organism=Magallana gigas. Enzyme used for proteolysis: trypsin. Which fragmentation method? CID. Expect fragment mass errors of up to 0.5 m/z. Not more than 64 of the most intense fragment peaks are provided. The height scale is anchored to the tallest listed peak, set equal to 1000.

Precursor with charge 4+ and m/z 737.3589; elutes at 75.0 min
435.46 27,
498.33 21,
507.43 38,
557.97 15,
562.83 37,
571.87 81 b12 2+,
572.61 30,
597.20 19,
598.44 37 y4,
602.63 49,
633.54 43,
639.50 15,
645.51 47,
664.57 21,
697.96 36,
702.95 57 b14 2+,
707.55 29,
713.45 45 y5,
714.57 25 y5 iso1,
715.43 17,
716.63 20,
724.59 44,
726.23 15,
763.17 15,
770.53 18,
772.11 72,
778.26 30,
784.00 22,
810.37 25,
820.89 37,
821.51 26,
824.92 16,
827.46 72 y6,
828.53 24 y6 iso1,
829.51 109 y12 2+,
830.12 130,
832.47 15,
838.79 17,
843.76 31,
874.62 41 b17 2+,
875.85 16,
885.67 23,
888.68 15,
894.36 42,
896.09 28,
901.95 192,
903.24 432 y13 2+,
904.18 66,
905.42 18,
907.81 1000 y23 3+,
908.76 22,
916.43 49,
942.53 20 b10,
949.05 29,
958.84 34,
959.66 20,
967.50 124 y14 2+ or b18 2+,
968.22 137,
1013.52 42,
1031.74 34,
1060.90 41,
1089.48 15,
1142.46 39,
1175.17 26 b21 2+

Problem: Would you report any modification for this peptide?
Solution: Modifications to report: none.

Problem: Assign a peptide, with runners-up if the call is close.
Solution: LIGDKGSVDGAEFDNTKWWNDYIFR - confident, 99%

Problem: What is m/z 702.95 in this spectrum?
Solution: It is b14 2+ at m/z 702.95: the first 14 residues (LIGDKGSVDGAEFD), charge 2+.

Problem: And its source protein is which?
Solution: EF-hand domain-containing protein (A0A8W8IHX0), residues 79 to 103 (not unique: other genes encoding it, 3).